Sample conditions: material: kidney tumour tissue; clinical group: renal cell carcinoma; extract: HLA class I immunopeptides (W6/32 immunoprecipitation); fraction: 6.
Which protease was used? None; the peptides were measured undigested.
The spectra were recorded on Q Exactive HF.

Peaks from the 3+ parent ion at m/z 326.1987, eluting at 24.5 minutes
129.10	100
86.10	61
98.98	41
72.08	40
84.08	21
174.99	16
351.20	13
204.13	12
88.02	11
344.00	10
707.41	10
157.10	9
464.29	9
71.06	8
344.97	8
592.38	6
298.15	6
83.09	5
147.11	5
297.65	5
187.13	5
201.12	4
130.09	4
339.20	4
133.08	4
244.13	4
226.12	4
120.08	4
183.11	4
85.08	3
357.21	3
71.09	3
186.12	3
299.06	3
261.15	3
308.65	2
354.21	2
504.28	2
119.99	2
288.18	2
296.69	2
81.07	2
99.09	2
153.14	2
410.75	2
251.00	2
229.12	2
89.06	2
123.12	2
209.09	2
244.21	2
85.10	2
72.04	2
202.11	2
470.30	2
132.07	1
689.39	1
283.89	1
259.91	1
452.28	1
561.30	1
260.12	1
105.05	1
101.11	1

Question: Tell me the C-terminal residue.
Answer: It is lysine (K).

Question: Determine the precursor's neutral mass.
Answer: 975.574 Da, obtained as 3 × (m/z − 1.00728).

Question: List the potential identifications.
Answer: GVLDKLFGK 99%

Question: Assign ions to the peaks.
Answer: 147.11 y1 | 204.13 y2 | 351.20 y3 | 464.29 y4 | 592.38 y5 | 296.69 y5(2+) | 707.41 y6 | 354.21 y6(2+) | 410.75 y7(2+) | 157.10 b2 | 130.09 y1-NH3 | 186.12 y2-H2O | 288.18 y5-NH3(2+) | 129.10 a2 | 201.12 internal-LD-CO | 229.12 internal-LD | 244.13 internal-DK | 357.21 internal-LDK | 470.30 internal-LDKL | 504.28 internal-DKLF | 72.08 Imm-V | 84.08 Imm-K-NH3 | 86.10 Imm-L/I | 101.11 Imm-K | 120.08 Imm-F

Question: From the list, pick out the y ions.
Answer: y1, y2, y3, y4, y5, y6 and y7.

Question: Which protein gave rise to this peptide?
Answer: Anoctamin-8 (ANO8, Q9HCE9), residues 33 to 41.